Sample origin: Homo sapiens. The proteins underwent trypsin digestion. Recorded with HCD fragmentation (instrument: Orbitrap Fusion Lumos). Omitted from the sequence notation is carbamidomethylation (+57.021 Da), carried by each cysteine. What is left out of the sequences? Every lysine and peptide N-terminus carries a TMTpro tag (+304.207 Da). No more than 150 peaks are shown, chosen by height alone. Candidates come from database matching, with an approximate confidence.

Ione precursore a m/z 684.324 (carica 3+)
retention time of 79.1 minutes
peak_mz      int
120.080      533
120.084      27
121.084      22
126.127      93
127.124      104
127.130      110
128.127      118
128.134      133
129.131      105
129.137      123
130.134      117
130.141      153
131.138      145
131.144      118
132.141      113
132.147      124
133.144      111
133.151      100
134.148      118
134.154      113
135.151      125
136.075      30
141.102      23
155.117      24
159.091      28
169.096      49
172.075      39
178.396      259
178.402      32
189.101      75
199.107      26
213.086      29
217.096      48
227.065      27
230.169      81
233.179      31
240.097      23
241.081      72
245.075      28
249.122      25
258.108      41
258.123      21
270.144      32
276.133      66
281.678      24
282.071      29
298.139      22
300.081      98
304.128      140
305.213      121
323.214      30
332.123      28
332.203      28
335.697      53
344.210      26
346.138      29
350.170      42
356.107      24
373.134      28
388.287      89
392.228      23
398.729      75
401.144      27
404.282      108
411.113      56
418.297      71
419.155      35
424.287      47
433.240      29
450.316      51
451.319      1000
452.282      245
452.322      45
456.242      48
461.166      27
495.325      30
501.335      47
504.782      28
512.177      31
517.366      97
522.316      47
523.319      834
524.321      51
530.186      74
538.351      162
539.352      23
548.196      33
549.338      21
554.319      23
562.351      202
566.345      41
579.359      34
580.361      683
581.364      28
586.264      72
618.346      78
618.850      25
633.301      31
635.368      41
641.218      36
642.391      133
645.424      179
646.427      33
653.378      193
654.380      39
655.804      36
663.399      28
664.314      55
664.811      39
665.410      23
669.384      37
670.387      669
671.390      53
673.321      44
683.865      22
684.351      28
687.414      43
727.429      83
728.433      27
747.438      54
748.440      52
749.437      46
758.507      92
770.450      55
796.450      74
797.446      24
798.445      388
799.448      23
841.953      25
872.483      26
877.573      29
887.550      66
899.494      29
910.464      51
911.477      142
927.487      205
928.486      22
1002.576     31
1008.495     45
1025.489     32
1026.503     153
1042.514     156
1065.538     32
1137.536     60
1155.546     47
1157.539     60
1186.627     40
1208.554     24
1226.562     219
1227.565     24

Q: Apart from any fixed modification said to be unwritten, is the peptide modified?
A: Yes. Present: phosphorylation on S8.

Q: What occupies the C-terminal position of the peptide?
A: K, that is, lysine.

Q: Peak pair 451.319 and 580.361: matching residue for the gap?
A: Gap of 129.042 observed, consistent with residue mass 129.043 for glutamate (E).

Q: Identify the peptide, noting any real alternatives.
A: FAFQEDDS[Phospho]FEK (99%)

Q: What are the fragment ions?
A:
120.080,immonium F
121.084,immonium F+i
126.127,tag reporter
127.124,tag reporter
127.130,tag reporter
128.127,tag reporter
128.134,tag reporter
129.131,tag reporter
129.137,tag reporter
130.134,tag reporter
130.141,tag reporter
131.138,tag reporter
131.144,tag reporter
132.141,tag reporter
132.147,tag reporter
133.144,tag reporter
133.151,tag reporter
134.148,tag reporter
134.154,tag reporter
135.151,tag reporter
227.065,internal ED-H2O
240.097,internal QE-H2O
245.075,internal ED
258.108,internal QE
276.133,internal FQ
281.678,y2-H2O(2+)
305.213,cleaved tag
373.134,internal QED
398.729,y4-H3PO4(2+)
424.287,a1
451.319,y1
452.282,b1
452.322,y1+i
456.242,y5-H3PO4(2+)
495.325,a2
523.319,b2
524.321,b2+i
562.351,y2-H2O
580.361,y2
581.364,y2+i
642.391,a3
670.387,b3
671.390,b3+i
727.429,y3
728.433,y3+i
770.450,a4
796.450,y4-H3PO4
797.446,y4-H3PO4+i
798.445,b4
799.448,b4+i
899.494,a5
910.464,b5-NH3
911.477,y5-H3PO4
927.487,b5
928.486,b5+i
1025.489,b6-NH3
1026.503,y6-H3PO4
1042.514,b6
1155.546,y7-H3PO4
1157.539,b7
1226.562,b8-H3PO4
1227.565,b8-H3PO4+i

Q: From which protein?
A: Mitochondrial fission regulator 2 (MTFR2, Q6P444), residues 321 to 331.

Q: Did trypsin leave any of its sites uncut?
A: Zero.

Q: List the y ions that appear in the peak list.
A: y1, y2 and y3.